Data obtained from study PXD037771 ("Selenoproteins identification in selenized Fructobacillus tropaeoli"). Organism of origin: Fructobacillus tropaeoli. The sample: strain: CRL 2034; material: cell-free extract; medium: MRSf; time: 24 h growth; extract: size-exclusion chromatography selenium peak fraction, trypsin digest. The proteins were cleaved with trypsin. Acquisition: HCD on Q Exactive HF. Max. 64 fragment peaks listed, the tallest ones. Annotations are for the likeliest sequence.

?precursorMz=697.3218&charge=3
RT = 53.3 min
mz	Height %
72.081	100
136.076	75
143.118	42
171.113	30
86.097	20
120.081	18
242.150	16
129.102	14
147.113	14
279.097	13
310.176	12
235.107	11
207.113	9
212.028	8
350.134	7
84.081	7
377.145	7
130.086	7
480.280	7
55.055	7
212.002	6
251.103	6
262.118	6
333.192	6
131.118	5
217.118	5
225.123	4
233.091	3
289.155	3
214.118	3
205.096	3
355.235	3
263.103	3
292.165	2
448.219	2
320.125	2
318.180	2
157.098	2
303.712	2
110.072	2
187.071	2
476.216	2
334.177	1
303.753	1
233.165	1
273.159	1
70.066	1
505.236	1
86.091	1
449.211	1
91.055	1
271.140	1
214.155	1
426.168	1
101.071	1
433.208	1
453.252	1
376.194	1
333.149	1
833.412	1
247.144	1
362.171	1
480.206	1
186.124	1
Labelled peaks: y1 147.11 | y2 310.18 | y4 480.28 | y7 833.41 | b2 171.11 | b3 334.18 | y1-H2O 129.10 | y1-NH3 130.09 | y2-H2O 292.17 | y5-H2O++ 289.16 | a2 143.12 | int. GV 157.10 | int. GE 187.07 | int. FG 205.10 | int. AY-CO 207.11 | int. GGV 214.12 | int. AY 235.11 | int. YD-CO 251.10 | int. FGG 262.12 | int. DF 263.10 | int. GGVG 271.14 | int. YD 279.10 | int. DFG 320.13 | int. AYD 350.13 | int. DFGG 377.15 | int. YDF 426.17 | int. VGEF 433.21 | immonium V 72.08 | immonium K-NH3 84.08 | immonium L/I 86.10 | immonium H 110.07 | immonium F 120.08 | immonium Y 136.08
Shortlist:
1) VAYDFGGVGEFDHTDGLYK - 0.90
Modified residues: none
Elemental formula: C96H132N22O31
Calculated mass: 2088.9429 Da
Bond coverage: 6 of 18
Observed mass: 2088.944 Da
Order not fixed by the main ion series: V1-A2, D4-D12, H13-D15, G16-L17